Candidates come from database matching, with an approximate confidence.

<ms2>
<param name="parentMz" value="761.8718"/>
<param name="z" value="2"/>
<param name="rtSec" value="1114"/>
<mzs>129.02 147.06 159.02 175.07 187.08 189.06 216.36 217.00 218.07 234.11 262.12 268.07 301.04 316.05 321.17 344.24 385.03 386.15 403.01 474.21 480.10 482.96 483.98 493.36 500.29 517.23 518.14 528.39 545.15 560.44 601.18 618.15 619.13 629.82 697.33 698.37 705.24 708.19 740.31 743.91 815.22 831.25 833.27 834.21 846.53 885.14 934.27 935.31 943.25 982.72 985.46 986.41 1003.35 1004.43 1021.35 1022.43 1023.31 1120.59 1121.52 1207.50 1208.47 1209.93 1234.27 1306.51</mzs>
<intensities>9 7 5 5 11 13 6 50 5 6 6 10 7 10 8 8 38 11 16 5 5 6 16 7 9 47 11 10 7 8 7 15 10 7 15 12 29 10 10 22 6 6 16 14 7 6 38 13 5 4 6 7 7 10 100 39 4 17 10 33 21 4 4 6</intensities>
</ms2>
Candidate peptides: {"SEVSVSTQSTPASSR": "99%"}
PTMs: none
Monoisotopic mass: 1521.7271 Da
Explained intensity: 67%
Neutral mass: 1521.729 Da
Peak annotations: {"175.07": "y1", "189.06": "a2", "217.00": "b2", "262.12": "y2", "316.05": "b3", "385.03": "b4-H2O", "386.15": "b4-H2O M+1", "403.01": "b4", "474.21": "a5", "483.98": "b5-H2O", "517.23": "y5", "518.14": "y5 M+1", "601.18": "y6-NH3", "618.15": "y6", "705.24": "y7", "815.22": "y8-H2O", "833.27": "y8", "934.27": "y9", "935.31": "y9 M+1", "1003.35": "y10-H2O", "1004.43": "y10-NH3", "1021.35": "y10", "1022.43": "y10 M+1", "1120.59": "y11", "1121.52": "y11 M+1", "1207.50": "y12", "1208.47": "y12 M+1", "1306.51": "y13"}

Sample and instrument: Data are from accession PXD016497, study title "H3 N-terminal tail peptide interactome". Material from Xenopus laevis was analysed. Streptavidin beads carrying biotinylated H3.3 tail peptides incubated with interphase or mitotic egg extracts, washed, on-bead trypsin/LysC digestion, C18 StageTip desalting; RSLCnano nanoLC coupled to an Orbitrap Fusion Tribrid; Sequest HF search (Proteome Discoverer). Sample details: material: egg extract; extract: biotinylated H3.3 N-terminal tail peptide pull-down, streptavidin beads. Protease for the digest: trypsin. Fragmentation technique: HCD. Fragment m/z values are accurate only to about 0.5.